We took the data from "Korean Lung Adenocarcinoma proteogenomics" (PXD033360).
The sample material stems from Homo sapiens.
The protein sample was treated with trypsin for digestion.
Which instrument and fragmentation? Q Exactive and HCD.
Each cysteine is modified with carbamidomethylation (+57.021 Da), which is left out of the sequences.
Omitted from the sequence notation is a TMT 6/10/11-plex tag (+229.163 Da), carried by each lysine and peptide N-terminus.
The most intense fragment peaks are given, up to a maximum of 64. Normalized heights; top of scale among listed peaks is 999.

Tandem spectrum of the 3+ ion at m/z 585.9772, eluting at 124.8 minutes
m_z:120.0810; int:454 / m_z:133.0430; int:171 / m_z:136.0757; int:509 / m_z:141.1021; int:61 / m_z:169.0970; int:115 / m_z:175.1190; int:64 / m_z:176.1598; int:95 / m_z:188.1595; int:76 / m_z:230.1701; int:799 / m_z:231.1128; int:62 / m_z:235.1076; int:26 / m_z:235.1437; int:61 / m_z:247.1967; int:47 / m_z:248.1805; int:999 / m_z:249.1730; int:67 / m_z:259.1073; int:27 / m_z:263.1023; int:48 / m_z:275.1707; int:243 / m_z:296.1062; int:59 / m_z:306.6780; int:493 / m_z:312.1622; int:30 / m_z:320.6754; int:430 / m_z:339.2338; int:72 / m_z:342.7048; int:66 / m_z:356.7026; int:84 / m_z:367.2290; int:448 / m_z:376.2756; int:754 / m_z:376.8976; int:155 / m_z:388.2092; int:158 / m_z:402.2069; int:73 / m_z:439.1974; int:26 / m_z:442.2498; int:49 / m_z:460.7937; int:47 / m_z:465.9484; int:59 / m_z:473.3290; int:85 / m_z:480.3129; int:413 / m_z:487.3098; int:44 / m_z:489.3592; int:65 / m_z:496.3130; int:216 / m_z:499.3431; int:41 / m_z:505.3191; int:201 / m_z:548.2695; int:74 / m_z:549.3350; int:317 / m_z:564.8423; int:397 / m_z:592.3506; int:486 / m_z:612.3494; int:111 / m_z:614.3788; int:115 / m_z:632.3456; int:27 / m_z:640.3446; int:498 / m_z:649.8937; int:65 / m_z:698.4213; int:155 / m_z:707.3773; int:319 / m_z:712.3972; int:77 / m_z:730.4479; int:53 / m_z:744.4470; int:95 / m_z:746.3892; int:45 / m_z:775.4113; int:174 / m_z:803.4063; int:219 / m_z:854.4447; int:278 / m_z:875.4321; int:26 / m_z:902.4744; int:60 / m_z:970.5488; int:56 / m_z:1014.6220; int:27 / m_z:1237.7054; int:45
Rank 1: HLCYVFDSEK, probability 99%
Formula: C74[13C]8H124N16[15N]2O22S; Theoretical neutral mass: 1754.9067 Da; Explained intensity: 56%; Backbone bonds with an ion: 9 of 9; Measured neutral mass: 1754.910 Da
Annotation: [(120.0810, "Imm-F"), (133.0430, "Imm-C(cam)"), (136.0757, "Imm-Y"), (230.1701, "cleaved tag"), (235.1076, "int FD-CO"), (263.1023, "int FD"), (320.6754, "b3²⁺"), (339.2338, "a1"), (367.2290, "b1"), (376.2756, "y1"), (402.2069, "b4²⁺"), (480.3129, "b2"), (487.3098, "y2-H2O"), (505.3191, "y2"), (592.3506, "y3"), (612.3494, "a3"), (640.3446, "b3"), (707.3773, "y4"), (775.4113, "a4"), (803.4063, "b4"), (854.4447, "y5"), (902.4744, "b5")]